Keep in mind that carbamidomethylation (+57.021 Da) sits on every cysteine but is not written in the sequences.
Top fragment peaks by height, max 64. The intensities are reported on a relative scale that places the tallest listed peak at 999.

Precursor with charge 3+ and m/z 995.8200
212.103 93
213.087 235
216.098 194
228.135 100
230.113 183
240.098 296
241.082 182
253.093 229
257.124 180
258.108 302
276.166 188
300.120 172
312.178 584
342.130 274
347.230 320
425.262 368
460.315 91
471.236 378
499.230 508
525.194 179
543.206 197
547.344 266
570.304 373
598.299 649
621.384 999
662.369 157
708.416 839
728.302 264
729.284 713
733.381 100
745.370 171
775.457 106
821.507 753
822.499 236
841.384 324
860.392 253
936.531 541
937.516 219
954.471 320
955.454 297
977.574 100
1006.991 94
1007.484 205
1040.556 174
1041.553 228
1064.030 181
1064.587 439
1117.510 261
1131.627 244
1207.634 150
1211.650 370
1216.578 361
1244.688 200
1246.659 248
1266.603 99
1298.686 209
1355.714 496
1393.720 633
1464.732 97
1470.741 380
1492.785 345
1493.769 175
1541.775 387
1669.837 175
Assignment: QETSNWLLSQ[+0.9840]QQADGSFQDLSPVIHR - about even; or QETSNWLLSQQ[+0.9840]QADGSFQDLSPVIHR - about even; or QETSNWLLSQQQ[+0.9840]ADGSFQDLSPVIHR - less likely
Protein: Complement C4-B (C4B, P0C0L5)
Residues: 1101-1126
Neutral mass: 2984.438 Da
Annotated peaks (best match): a2 = 230.113, b2-H2O = 240.098, b2-NH3 = 241.082, int. QQ = 257.124, b2 = 258.108, y2 = 312.178, b3-NH3 = 342.130, y3 = 425.262, b5-NH3 = 543.206, y5 = 621.384, y6 = 708.416, b6-H2O = 728.302, b6-NH3 = 729.284, y7 = 821.507, b7-H2O = 841.384, y8 = 936.531, b8-H2O = 954.471, b8-NH3 = 955.454, y18++ = 1007.484, y19++ = 1064.030, y9 = 1064.587, y10 = 1211.650, y11 = 1298.686, y12 = 1355.714, y13 = 1470.741, y14 = 1541.775, y15 = 1669.837

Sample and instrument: Species: Homo sapiens. Conditions of this sample: material: colon mucosa biopsy (sigmoid); clinical group: ulcerative colitis (non-inflamed tissue); method: nanoLC C18, Q Exactive Plus, positive DDA, label-free. Method used for fragmentation: HCD.